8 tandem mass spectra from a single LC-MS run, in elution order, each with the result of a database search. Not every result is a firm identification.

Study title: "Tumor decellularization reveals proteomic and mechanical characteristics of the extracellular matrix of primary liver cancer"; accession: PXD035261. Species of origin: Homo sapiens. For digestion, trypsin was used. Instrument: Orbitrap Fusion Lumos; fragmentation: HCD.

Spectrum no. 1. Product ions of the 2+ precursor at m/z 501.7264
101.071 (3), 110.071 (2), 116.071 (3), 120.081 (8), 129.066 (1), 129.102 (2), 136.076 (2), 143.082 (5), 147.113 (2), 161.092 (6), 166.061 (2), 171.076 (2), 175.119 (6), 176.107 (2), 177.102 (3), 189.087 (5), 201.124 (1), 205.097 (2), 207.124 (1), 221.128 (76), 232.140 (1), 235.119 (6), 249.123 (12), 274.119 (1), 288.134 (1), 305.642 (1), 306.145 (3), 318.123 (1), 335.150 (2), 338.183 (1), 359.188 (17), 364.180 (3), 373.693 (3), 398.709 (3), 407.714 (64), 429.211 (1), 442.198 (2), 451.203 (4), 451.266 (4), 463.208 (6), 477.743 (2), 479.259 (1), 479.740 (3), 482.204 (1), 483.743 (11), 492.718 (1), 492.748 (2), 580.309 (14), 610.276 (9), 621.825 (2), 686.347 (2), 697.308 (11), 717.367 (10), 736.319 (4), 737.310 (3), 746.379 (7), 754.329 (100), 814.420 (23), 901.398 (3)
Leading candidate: TFGSFQC(cam)R
ID confidence: 0.99
Also possible: none close
Error: -0.7 ppm; Organism: Homo sapiens
Fragment matches: 101.07 -> Q immonium, 120.08 -> F immonium, 175.12 -> y1+, 177.10 -> internal-FG-CO, 205.10 -> internal-FG, 221.13 -> a2+, 249.12 -> b2+, 288.13 -> b3-H2O+, 305.64 -> y4++, 306.15 -> b3+, 318.12 -> y2-NH3+, 335.15 -> y2+, 442.20 -> y7-H2O++, 451.20 -> y7++, 463.21 -> y3+, 492.72 -> prec-H2O++, 610.28 -> y4+, 697.31 -> y5+, 736.32 -> y6-H2O+, 737.31 -> y6-NH3+, 754.33 -> y6+, 901.40 -> y7+

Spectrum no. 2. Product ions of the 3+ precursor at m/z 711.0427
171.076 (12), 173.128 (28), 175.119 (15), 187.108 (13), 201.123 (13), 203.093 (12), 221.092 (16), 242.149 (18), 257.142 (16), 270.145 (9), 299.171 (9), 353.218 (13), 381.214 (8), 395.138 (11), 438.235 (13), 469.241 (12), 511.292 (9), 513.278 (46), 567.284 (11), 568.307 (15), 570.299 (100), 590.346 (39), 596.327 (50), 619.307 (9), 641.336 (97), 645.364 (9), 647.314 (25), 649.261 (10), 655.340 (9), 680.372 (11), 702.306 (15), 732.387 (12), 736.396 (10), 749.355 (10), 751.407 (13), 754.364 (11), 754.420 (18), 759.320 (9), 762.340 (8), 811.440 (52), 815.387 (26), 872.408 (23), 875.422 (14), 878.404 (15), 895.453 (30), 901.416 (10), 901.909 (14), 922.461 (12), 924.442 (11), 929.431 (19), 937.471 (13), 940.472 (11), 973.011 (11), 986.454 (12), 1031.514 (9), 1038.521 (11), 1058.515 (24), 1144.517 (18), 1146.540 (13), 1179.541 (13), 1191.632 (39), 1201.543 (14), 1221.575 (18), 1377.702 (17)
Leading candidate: none found

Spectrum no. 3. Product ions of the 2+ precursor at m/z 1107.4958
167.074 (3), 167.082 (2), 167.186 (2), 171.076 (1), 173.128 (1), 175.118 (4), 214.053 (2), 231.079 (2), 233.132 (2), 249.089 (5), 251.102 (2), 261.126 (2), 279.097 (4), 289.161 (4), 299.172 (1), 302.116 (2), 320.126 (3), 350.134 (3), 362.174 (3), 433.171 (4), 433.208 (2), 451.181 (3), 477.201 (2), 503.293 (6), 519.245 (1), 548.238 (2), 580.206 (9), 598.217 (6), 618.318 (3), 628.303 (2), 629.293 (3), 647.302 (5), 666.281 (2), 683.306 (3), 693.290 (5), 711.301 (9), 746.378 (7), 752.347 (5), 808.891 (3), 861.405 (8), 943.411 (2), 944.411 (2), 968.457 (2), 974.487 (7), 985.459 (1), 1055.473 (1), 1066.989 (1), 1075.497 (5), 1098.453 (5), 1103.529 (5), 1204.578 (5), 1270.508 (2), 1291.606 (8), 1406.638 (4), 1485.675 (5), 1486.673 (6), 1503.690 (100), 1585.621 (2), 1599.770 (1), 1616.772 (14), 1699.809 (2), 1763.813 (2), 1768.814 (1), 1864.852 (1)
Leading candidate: DYATM(ox)LPDSTEIDQDTINR
ID confidence: 0.99
Also possible: none close
Error: -1.1 ppm; Organism: Homo sapiens
Fragment matches: 175.12 -> y1+, 231.08 -> internal-TM(ox)-H2O, 233.13 -> internal-M(ox)L-CO, 249.09 -> internal-TM(ox), 251.10 -> a2+, 261.13 -> internal-M(ox)L, 279.10 -> b2+, 289.16 -> y2+, 302.12 -> internal-ATM(ox)-H2O, 320.13 -> internal-ATM(ox), 350.13 -> b3+, 362.17 -> internal-TM(ox)L, 433.17 -> b4-H2O+, 433.21 -> internal-ATM(ox)L, 451.18 -> b4+, 503.29 -> y4+, 580.21 -> b5-H2O+, 598.22 -> b5+, 618.32 -> y5+, 647.30 -> b6-CH4SO+, 683.31 -> a6+, 693.29 -> b6-H2O+, 711.30 -> b6+, 746.38 -> y6+, 752.35 -> y13++, 808.89 -> y14++, 861.41 -> y7+, 968.46 -> y17++, 974.49 -> y8+, 1075.50 -> prec-CH4SO++, 1103.53 -> y9+, 1204.58 -> y10+, 1291.61 -> y11+, 1406.64 -> y12+, 1485.68 -> y13-H2O+, 1486.67 -> y13-NH3+, 1503.69 -> y13+, 1616.77 -> y14+, 1699.81 -> y15-CH4SO+, 1763.81 -> y15+, 1864.85 -> y16+

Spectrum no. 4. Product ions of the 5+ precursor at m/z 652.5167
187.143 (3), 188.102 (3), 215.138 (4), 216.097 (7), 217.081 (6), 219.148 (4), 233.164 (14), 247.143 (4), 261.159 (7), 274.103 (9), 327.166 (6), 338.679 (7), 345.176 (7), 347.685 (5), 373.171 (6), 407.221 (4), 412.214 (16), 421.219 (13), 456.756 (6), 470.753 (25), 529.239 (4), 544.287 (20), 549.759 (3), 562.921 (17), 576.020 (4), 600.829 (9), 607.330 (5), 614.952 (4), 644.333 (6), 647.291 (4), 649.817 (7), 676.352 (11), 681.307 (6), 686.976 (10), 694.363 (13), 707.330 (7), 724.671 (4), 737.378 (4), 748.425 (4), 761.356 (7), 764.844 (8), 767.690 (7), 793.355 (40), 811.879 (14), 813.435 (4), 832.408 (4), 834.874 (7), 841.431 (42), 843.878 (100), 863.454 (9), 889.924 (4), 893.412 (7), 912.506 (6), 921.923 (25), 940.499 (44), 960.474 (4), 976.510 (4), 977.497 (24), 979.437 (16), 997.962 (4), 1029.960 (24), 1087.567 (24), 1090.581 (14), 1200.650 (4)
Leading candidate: RHAELSFVFLTDGVTGN(deam)DSLHESAHSM(ox)RK
ID confidence: 0.90
Also possible: none close
Error: -1.6 ppm; Organism: Homo sapiens
Fragment matches: 187.14 -> internal-LT-CO, 215.14 -> internal-LT, 217.08 -> internal-TD, 219.15 -> internal-FV-CO, 233.16 -> internal-FL-CO, 247.14 -> internal-FV, 261.16 -> internal-FL, 274.10 -> internal-TDG, 338.68 -> b6-H2O++, 347.69 -> b6++, 373.17 -> internal-TDGV, 412.21 -> b7-H2O++, 421.22 -> b7++, 470.75 -> b8++, 529.24 -> y14+++, 544.29 -> b9++, 549.76 -> y9++, 562.92 -> y15+++, 600.83 -> b10++, 607.33 -> b5+, 614.95 -> y17+++, 649.82 -> y11++, 676.35 -> b6-H2O+, 686.98 -> y19+++, 694.36 -> b6+, 707.33 -> y12++, 724.67 -> y20+++, 737.38 -> b13++, 761.36 -> y14-CH4SO++, 764.84 -> y13++, 793.36 -> y14++, 811.88 -> y15-CH4SO++, 813.44 -> a7+, 832.41 -> y7+, 834.87 -> y15-H2O++, 841.43 -> b7+, 843.88 -> y15++, 889.92 -> y17-CH4SO++, 893.41 -> y16++, 912.51 -> a8+, 921.92 -> y17++, 940.50 -> b8+, 979.44 -> y18++, 997.96 -> y19-CH4SO++, 1029.96 -> y19++, 1087.57 -> b9+, 1200.65 -> b10+

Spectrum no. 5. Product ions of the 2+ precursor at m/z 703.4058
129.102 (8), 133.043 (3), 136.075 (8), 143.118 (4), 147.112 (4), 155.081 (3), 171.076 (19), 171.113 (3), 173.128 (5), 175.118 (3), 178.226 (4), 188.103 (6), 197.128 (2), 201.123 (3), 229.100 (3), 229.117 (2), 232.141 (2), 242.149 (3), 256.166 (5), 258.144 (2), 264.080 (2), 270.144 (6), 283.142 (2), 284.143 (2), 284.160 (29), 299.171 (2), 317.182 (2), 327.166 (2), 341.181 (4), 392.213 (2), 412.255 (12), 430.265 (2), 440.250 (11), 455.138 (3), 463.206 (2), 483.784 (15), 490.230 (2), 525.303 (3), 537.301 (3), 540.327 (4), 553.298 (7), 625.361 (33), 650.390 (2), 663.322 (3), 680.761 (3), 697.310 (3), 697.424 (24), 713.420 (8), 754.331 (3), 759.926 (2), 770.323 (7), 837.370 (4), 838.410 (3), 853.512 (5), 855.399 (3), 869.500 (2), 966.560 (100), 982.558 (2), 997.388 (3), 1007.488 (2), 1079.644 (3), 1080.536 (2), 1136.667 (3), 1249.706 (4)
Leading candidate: GVP(ox)GLP(ox)GVPGLLGP(ox)K
ID confidence: 0.70
Also possible: none close
Fragment matches: 129.10 -> a2+, 143.12 -> internal-GL-CO, 147.11 -> y1+, 155.08 -> internal-PG, 171.08 -> internal-P(ox)G, 171.11 -> internal-GL, 197.13 -> internal-VP, 242.15 -> a3+, 270.14 -> b3+, 284.16 -> internal-P(ox)GL, 299.17 -> y3-H2O+, 317.18 -> y3+, 327.17 -> b4+, 341.18 -> internal-GLP(ox)G, 412.26 -> y4-H2O+, 430.27 -> y4+, 440.25 -> b5+, 483.78 -> y10++, 525.30 -> a6+, 537.30 -> internal-P(ox)GVPGL, 540.33 -> y11++, 553.30 -> b6+, 625.36 -> y13++, 697.42 -> y7+, 853.51 -> y9+, 966.56 -> y10+, 1079.64 -> y11+, 1136.67 -> y12+, 1249.71 -> y13+

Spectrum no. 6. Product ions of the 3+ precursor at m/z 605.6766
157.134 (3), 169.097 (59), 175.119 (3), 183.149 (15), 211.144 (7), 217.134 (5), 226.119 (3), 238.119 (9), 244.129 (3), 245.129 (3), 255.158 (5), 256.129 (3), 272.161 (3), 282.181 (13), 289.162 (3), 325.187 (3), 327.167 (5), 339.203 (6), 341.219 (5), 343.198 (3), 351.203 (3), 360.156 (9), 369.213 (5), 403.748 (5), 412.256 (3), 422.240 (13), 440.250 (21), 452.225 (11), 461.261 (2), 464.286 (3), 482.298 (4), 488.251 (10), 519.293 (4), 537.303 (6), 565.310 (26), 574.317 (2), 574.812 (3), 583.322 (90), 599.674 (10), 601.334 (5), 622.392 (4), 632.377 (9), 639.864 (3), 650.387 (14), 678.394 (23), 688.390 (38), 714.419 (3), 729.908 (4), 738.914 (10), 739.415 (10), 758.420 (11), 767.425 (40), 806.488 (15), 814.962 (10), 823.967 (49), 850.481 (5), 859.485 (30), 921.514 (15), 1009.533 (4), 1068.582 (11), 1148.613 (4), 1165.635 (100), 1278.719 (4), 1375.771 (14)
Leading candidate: PAIGTPIPFDKILYNR
ID confidence: 0.99
Also possible: none close
Error: -0.6 ppm; Organism: Homo sapiens
Fragment matches: 169.10 -> b2+, 175.12 -> y1+, 183.15 -> internal-PI-CO, 211.14 -> internal-PI, 217.13 -> internal-PF-CO, 238.12 -> internal-GTP-H2O, 244.13 -> internal-DK, 245.13 -> internal-PF, 256.13 -> internal-GTP, 272.16 -> internal-IGT, 282.18 -> b3+, 289.16 -> y2+, 339.20 -> b4+, 343.20 -> internal-AIGT, 360.16 -> internal-PFD, 369.21 -> internal-IGTP, 403.75 -> y6++, 412.26 -> a5+, 422.24 -> b5-H2O+, 440.25 -> b5+, 452.23 -> y3+, 461.26 -> y7++, 488.25 -> internal-PFDK, 519.29 -> b6-H2O+, 537.30 -> b6+, 565.31 -> y4+, 574.32 -> y9-H2O++, 574.81 -> y9-NH3++, 583.32 -> y9++, 599.67 -> prec-H2O+++, 601.33 -> internal-PFDKI, 622.39 -> a7+, 632.38 -> b7-H2O+, 639.86 -> y10++, 650.39 -> b7+, 678.39 -> y5+, 688.39 -> y11++, 714.42 -> internal-PFDKIL, 729.91 -> y12-H2O++, 738.91 -> y12++, 739.42 -> y12++ iso1, 758.42 -> y13-H2O++, 767.43 -> y13++, 806.49 -> y6+, 814.96 -> y14-H2O++, 823.97 -> y14++, 850.48 -> y15-H2O++, 859.49 -> y15++, 921.51 -> y7+, 1009.53 -> b10+, 1068.58 -> y8+, 1148.61 -> y9-NH3+, 1165.64 -> y9+, 1278.72 -> y10+, 1375.77 -> y11+

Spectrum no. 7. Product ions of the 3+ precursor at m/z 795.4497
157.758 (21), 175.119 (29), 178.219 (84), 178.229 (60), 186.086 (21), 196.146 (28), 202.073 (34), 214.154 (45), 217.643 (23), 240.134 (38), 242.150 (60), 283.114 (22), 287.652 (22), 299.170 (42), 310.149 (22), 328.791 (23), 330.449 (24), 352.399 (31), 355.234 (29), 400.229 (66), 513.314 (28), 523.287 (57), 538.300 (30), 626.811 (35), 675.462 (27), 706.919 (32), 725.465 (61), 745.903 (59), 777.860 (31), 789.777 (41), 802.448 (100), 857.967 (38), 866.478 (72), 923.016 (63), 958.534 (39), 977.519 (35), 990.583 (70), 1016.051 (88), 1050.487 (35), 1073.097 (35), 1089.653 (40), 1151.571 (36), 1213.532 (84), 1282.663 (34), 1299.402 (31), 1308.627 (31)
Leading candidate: QLINALQINN(deam)TAVGHALVLPAGR
ID confidence: 0.50
Also possible: QLINALQIN(deam)NTAVGHALVLPAGR 0.45
Organism: Homo sapiens
Fragment matches, taking the likeliest candidate: 175.12 -> y1+, 186.09 -> internal-NA, 214.15 -> a2+, 242.15 -> b2+, 299.17 -> internal-INA, 355.23 -> b3+, 400.23 -> y4+, 513.31 -> y5+, 523.29 -> b5-NH3+, 725.47 -> y7+, 745.90 -> y15++, 789.78 -> prec-NH3+++, 802.45 -> y16++, 857.97 -> y17-NH3++, 866.48 -> y17++, 923.02 -> y18++, 958.53 -> y19++, 990.58 -> y10+, 1089.65 -> y11+

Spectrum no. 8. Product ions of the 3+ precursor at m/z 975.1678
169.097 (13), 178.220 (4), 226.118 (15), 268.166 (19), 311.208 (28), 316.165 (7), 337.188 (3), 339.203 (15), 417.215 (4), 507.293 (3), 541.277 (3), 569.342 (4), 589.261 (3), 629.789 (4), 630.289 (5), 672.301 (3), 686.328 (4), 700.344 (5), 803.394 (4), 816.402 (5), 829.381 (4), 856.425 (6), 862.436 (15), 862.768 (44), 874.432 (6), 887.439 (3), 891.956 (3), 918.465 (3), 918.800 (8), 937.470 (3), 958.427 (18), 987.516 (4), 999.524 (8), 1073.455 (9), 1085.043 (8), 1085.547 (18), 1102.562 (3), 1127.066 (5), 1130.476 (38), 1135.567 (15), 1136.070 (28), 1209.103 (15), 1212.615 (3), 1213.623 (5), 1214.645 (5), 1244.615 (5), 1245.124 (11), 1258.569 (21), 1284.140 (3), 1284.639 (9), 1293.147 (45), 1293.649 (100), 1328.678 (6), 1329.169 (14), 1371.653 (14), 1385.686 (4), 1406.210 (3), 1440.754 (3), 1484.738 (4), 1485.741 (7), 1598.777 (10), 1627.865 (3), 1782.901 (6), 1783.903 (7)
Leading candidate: IGPAPAFTGDTIALNIIKGN(deam)EEGYFGTR
ID confidence: 0.99
Also possible: none close
Error: +1.8 ppm; Organism: Homo sapiens
Fragment matches: 169.10 -> internal-PA, 226.12 -> internal-GPA, 268.17 -> b3+, 311.21 -> a4+, 316.17 -> y3-NH3+, 337.19 -> internal-PAPA, 339.20 -> b4+, 417.22 -> internal-PAFT, 507.29 -> b6+, 589.26 -> internal-PAFTGD, 629.79 -> y11++, 630.29 -> y11++ iso1, 686.33 -> y12++, 700.34 -> y6+, 829.38 -> y7+, 891.96 -> y16++, 918.47 -> y26+++, 918.80 -> y26+++ iso1, 937.47 -> y27+++, 958.43 -> y8+, 1073.46 -> y9+, 1085.04 -> y20++, 1085.55 -> y20++ iso1, 1130.48 -> y10+, 1135.57 -> y21++, 1136.07 -> y21++ iso1, 1209.10 -> y22++, 1212.62 -> b13+, 1213.62 -> b24-H2O++, 1244.62 -> y23++, 1245.12 -> y23++ iso1, 1258.57 -> y11+, 1284.14 -> y24-H2O++, 1284.64 -> y24-NH3++, 1293.15 -> y24++, 1293.65 -> y24++ iso1, 1328.68 -> y25++, 1329.17 -> y25++ iso1, 1371.65 -> y12+, 1484.74 -> y13+, 1598.78 -> y14+, 1782.90 -> y16+, 1783.90 -> y16+ iso1